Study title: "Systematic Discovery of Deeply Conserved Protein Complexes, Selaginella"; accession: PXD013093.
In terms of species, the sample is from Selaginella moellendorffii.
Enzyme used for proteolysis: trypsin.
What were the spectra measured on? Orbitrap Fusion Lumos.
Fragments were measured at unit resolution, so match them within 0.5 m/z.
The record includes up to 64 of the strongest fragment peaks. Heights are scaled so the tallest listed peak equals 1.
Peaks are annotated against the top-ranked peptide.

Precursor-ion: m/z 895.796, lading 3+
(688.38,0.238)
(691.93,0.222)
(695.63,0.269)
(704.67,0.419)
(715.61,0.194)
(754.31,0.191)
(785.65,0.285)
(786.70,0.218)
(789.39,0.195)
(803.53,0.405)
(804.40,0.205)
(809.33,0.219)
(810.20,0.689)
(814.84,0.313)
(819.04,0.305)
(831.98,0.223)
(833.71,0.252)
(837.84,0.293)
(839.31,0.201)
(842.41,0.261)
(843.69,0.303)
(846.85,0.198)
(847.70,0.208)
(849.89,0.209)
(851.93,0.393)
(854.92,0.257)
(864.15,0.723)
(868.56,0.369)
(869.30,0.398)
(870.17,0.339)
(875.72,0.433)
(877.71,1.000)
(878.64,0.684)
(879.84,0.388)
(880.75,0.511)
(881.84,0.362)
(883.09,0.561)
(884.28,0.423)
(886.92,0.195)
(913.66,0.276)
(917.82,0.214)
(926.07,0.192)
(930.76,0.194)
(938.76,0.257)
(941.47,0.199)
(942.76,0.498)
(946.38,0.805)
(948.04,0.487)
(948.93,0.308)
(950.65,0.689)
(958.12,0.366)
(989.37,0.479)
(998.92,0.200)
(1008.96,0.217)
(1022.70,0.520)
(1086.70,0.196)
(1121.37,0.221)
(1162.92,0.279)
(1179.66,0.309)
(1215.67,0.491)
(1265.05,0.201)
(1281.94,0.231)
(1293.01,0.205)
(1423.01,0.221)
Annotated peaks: 810.20 = b16-H2O++, 950.65 = y9, 704.67 = y7, 803.53 = y8, 868.56 = b17++, 1179.66 = b11, 819.04 = b16++, 917.82 = y18++, 804.40 = y8 isotope, 1293.01 = b12, 754.31 = y15++
Proposed sequence: LPWGELGVDLVIEGTGVFVDQEGAGK
Confidence in the match: 0.90
Competing matches: none
PTMs: none; Formula: C122H189N29O39; Calculated monoisotopic mass: 2684.3697 Da; Share of listed intensity explained: 18%; Backbone bonds with an ion: 7 of 25; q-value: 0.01